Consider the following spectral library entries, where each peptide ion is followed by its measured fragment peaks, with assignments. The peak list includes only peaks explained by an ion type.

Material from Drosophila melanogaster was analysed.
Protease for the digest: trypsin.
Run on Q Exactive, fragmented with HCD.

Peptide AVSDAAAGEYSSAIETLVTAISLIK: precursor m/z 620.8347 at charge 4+
102.055 | 247 imm. E
129.102 | 95 y1-H2O+
130.086 | 97 y1-NH3+
136.076 | 1000 imm. Y
143.082 | 63 internal-AA
143.118 | 900 a2+
145.097 | 80 internal-TA-CO
147.113 | 196 y1+
157.133 | 119 internal-AI-CO
159.077 | 73 internal-SA
171.113 | 376 b2+
173.093 | 80 internal-TA
173.128 | 89 internal-VT-CO
185.129 | 89 internal-AI
187.072 | 179 internal-DA
187.144 | 95 y3++
201.123 | 140 internal-VT
203.066 | 85 internal-SD
214.119 | 59 internal-AAA
215.139 | 127 internal-TL
228.098 | 115 internal-SSA-H2O
243.133 | 107 internal-IE
246.108 | 89 internal-SSA
251.103 | 61 internal-YS
254.150 | 77 internal-SAI-H2O
258.108 | 130 internal-DAA
260.197 | 139 y2+
272.160 | 103 internal-SAI
274.103 | 234 internal-SDA
314.207 | 77 y6-NH3++
329.146 | 93 internal-DAAA
345.141 | 207 internal-SDAA
373.283 | 70 y3+
385.245 | 84 internal-LVTA
444.209 | 107 b5+
460.312 | 313 y4+
515.248 | 159 b6+
573.397 | 279 y5+
586.280 | 87 b7+
644.433 | 347 y6+
745.481 | 781 y7+
754.336 | 72 b9-H2O+
772.348 | 135 b9+
844.549 | 455 y8+
957.637 | 85 y9+
1058.688 | 112 y10+
1187.721 | 117 y11+
Assignment confidence: 99%